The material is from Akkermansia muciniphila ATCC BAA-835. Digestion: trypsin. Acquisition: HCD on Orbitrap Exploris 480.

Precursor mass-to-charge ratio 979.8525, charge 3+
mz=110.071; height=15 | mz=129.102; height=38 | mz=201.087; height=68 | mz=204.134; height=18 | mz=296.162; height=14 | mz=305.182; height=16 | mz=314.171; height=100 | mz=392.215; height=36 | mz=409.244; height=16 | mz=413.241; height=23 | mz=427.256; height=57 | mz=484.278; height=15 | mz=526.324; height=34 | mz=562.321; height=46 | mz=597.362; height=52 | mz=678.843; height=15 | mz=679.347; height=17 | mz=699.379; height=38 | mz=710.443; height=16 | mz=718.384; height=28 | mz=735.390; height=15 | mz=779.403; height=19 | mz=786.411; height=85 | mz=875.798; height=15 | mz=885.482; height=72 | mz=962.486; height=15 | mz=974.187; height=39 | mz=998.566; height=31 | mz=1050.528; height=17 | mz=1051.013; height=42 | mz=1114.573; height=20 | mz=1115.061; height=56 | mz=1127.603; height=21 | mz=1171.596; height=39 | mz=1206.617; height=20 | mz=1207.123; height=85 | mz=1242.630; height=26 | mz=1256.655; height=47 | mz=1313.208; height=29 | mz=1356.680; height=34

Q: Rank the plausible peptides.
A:
1) EAILVAIKAEDLDSLNDEIVSHGLSTGK 99%

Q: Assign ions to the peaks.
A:
110.071: immonium H
129.102: y1-H2O
201.087: b2
204.134: y2
296.162: b3-H2O
305.182: y3
314.171: b3
392.215: y4
409.244: b4-H2O
427.256: b4
526.324: b5
562.321: y6
597.362: b6
678.843: y13 2+
679.347: y13 2+ M+1
699.379: y7
710.443: b7
735.390: y14 2+
786.411: y8
885.482: y9
998.566: y10
1127.603: y11
1206.617: y23 2+
1242.630: y12
1356.680: y13

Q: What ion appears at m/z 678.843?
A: For m/z 678.843, the assignment is y13 2+: the last 13 residues (NDEIVSHGLSTGK), charge 2+.